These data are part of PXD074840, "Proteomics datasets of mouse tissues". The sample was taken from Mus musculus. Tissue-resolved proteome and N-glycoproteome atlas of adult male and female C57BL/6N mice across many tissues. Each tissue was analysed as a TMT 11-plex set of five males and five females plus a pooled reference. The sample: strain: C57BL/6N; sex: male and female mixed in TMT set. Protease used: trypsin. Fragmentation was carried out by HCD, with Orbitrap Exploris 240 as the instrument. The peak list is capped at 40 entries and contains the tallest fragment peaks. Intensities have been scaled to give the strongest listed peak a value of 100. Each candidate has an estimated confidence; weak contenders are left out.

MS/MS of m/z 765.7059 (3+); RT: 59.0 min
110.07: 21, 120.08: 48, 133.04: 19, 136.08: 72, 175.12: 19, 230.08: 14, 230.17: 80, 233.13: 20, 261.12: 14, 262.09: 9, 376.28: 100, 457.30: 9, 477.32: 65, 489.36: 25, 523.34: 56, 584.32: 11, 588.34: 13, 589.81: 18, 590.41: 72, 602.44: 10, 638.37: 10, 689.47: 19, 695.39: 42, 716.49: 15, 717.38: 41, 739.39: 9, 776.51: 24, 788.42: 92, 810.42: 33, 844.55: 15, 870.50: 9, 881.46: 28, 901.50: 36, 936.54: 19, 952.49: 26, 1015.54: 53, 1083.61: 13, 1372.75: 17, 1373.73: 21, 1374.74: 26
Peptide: TC[+57.0215]SLTAASC[+57.0215]PYFC[+57.0215]SVLTK[+229.1629] (fairly high, 90%)
Modifications: carbamidomethylation on C2, carbamidomethylation on C9, carbamidomethylation on C13 and a TMT 6/10/11-plex tag on K18
Molecular formula: C96[13C]4H160N23[15N]O31S3
Share of listed intensity explained: 43%
Bonds covered: 8 of 17
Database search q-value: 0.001
Source protein: Ribonuclease inhibitor (Rnh1, Q91VI7)
Location: 317-334
Taxon: Mus musculus
Precursor neutral mass: 2294.096 Da
What each peak is:
imm(F): 120.08
imm(C(cam)): 133.04
imm(Y): 136.08
tag ion: 230.17
b2: 262.09
y1: 376.28
y2: 477.32
y3: 590.41
y4: 689.47
y5: 776.51
y6: 936.54
y7: 1083.61